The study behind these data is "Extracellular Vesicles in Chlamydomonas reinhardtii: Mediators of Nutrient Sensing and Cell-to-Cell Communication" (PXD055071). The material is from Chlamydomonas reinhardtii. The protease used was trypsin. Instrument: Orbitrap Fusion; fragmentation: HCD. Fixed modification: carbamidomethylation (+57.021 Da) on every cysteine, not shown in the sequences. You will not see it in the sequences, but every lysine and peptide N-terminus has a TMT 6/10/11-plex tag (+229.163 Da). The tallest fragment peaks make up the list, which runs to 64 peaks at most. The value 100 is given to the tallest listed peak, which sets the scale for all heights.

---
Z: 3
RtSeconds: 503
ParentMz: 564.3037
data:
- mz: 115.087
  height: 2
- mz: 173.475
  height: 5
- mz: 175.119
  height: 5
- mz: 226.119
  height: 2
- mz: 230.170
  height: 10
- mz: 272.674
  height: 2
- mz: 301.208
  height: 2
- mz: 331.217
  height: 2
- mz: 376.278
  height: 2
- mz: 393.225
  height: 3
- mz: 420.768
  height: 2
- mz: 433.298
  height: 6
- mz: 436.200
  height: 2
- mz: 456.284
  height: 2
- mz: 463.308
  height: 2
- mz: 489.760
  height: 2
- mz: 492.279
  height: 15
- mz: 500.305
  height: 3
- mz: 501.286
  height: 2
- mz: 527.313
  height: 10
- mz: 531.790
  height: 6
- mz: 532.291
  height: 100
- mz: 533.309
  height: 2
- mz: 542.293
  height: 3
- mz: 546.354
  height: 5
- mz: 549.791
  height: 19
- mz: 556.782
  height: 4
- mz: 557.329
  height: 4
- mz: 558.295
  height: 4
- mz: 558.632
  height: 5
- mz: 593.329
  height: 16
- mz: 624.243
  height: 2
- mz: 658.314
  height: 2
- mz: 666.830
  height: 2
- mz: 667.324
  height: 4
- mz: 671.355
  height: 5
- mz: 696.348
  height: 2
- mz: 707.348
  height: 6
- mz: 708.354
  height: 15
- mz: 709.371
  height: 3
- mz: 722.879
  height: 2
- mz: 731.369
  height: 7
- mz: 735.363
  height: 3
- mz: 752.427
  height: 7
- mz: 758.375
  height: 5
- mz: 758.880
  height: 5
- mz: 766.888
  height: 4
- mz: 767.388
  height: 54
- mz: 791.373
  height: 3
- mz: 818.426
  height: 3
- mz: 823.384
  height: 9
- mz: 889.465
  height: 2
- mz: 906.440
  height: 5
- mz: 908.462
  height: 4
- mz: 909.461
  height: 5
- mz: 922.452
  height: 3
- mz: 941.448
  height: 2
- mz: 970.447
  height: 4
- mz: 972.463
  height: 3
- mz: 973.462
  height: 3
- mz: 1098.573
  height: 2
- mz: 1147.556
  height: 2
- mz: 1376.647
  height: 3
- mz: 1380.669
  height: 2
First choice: ASRPQVDDCGK, 0.99
Modified residues: only the fixed ones
Molecular formula: C64[13C]8H121N19[15N]2O23S
Calculated monoisotopic mass: 1689.8874 Da
Matched intensity: 31%
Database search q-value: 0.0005
From protein: Uncharacterized protein (CHLRE_17g744147v5, A0A2K3CS00)
Organism: Chlamydomonas reinhardtii
Residues whose order the peaks leave open: S2-R3, P4-Q5
Fragment assignments: intact tag = 230.170, b3++ = 272.674, b1+ = 301.208, y1+ = 376.278, y2+ = 433.298, b7++ = 492.279, b3-NH3+ = 527.313, b8++ = 549.791, parent-H2O+++ = 558.295, parent-NH3+++ = 558.632, y3+ = 593.329, b10++ = 658.314, y4+ = 708.354, b5-NH3+ = 752.427, y5+ = 823.384, y6+ = 922.452, b8+ = 1098.573, y8+ = 1147.556